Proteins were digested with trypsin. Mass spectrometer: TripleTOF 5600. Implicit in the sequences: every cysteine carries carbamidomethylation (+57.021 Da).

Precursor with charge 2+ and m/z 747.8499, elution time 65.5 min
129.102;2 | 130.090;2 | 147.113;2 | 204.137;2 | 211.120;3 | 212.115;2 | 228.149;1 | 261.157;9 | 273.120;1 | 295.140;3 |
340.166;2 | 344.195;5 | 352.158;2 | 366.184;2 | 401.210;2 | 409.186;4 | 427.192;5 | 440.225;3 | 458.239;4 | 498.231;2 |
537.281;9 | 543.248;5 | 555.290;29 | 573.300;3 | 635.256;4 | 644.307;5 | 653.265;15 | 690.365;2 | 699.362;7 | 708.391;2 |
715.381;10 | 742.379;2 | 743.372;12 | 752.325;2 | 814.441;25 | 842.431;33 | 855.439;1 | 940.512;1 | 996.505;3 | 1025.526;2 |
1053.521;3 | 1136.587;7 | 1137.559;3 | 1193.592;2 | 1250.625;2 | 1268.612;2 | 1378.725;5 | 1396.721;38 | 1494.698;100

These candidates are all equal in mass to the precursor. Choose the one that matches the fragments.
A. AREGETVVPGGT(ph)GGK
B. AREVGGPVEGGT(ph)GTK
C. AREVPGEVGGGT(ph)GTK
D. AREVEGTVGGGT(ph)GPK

A
The counts of b and y ions that match are 12 for A, 2 for B, 2 for C and 7 for D.

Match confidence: 99%
Fragment ions: 147.113 y1 | 204.137 y2 | 261.157 y3 | 653.265 y7 | 752.325 y8 | 228.149 b2 | 543.248 b5 | 644.307 b6 | 743.372 b7 | 842.431 b8 | 996.505 b10 | 1053.521 b11 | 129.102 y1-H2O | 344.195 y4-H3PO4 | 401.210 y5-H3PO4 | 458.239 y6-H3PO4 | 555.290 y7-H3PO4 | 635.256 y7-H2O | 211.120 b2-NH3 | 340.166 b3-NH3 | 1136.587 b12-H3PO4 | 1193.592 b13-H3PO4 | 1250.625 b14-H3PO4 | 814.441 a8 | 1494.698 p